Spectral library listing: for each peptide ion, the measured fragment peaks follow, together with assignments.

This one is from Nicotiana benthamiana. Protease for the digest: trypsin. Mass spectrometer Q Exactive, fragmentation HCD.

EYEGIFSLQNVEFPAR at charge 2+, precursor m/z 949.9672
167.470	8	?
168.084	8	?
175.118	24	y1
187.070	17	internal-EG
247.108	24	?
262.150	10	?
265.118	30	a2
275.102	32	b2-H2O
293.113	18	b2
300.155	13	internal-EGI
343.208	44	y3
350.132	14	internal-YEG
350.947	8	?
353.777	8	?
404.146	17	b3-H2O
461.166	21	b4-H2O
490.279	30	y4
564.271	18	?
566.273	10	?
574.253	16	b5-H2O
595.080	11	?
602.193	8	?
619.320	27	y5
832.433	30	y7
960.488	44	y8
1073.567	20	y9
1074.575	25	y9 isotope
1160.606	47	y10
1161.612	52	y10 isotope
1307.673	100	y11
1345.610	12	?
1359.601	13	?
1360.634	12	?
1420.730	11	?
1477.771	17	y13
1478.777	19	y13 isotope
1506.685	13	?
Match confidence: high, 99%